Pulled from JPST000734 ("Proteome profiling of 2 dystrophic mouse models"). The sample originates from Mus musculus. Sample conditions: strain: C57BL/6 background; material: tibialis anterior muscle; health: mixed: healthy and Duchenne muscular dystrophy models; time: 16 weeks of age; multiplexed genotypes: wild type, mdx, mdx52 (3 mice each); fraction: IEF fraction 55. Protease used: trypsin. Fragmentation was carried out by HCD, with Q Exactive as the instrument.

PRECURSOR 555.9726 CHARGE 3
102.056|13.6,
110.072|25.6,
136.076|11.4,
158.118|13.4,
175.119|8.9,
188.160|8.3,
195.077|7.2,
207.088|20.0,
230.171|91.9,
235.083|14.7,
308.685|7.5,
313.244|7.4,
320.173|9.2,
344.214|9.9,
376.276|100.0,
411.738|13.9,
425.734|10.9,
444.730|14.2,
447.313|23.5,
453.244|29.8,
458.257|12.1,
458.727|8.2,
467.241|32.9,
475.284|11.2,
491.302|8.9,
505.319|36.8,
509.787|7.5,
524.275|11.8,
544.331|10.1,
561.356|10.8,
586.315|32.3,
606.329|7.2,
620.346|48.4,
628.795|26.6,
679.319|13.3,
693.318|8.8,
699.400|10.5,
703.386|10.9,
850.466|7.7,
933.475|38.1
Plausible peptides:
#1 [TMT6plex]-NNQID[Dehydrated]HIDEK[TMT6plex] [90%]
Calculated mass: 1664.8888 Da | Error: +4.3 ppm | Explained intensity: 62% | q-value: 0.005 | Residues the ladder does not order: D5-H6
Marked peaks: 102.056: imm. E, 110.072: imm. H, 207.088: internal D[Dehydrated]H-28, 230.171: intact tag, 235.083: internal D[Dehydrated]H, 344.214: b1, 376.276: y1, 458.257: b2, 458.727: b6-17(2+), 467.241: b6(2+), 505.319: y2, 586.315: b3, 620.346: y3, 699.400: b4, 933.475: b6